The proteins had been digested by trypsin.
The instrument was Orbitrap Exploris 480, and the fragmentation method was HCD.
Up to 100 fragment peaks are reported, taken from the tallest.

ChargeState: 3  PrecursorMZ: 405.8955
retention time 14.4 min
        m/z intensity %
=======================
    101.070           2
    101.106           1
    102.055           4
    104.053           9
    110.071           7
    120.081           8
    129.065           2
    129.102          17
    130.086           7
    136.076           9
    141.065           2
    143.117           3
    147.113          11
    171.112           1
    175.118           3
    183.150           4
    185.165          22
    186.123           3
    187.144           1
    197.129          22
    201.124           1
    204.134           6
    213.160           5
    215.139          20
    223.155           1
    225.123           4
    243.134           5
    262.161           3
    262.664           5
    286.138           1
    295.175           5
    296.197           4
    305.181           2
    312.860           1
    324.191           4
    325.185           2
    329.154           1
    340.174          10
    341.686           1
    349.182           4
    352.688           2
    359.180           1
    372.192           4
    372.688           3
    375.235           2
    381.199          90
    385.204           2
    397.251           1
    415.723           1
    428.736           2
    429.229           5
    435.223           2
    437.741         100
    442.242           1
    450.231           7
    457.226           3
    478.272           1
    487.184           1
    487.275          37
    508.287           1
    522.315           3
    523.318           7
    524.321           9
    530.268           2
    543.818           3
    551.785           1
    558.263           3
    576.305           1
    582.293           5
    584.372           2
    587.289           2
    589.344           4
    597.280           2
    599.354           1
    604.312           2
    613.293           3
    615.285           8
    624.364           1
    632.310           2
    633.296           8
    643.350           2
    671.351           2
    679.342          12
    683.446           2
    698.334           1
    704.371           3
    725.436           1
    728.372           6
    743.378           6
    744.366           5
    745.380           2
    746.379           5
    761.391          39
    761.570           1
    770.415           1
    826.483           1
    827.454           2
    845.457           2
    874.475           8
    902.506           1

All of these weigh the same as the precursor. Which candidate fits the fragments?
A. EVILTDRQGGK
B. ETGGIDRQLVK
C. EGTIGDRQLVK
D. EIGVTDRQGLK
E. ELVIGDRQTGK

(E)
Looking at matched b and y ions, we get 10 for A, 2 for B, 2 for C, 5 for D and 14 for E.

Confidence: 99%
Interpreted peaks:
147.113  y1
204.134  y2
305.181  y3
589.344  y5
295.175  y5++
704.371  y6
352.688  y6++
761.391  y7
381.199  y7++
874.475  y8
437.741  y8++
487.275  y9++
325.185  y9+++
543.818  y10++
243.134  b2
129.102  y1-H2O
130.086  y1-NH3
186.123  y2-H2O
743.378  y7-H2O
744.366  y7-NH3
372.192  y7-H2O++
372.688  y7-NH3++
428.736  y8-H2O++
429.229  y8-NH3++
478.272  y9-H2O++
225.123  b2-H2O
324.191  b3-H2O
102.055  a1
215.139  a2
143.117  int IG-CO
171.112  int IG
185.165  int LV-CO
213.160  int LV
286.138  int IGD
442.242  int IGDR
101.070  imm Q
101.106  imm K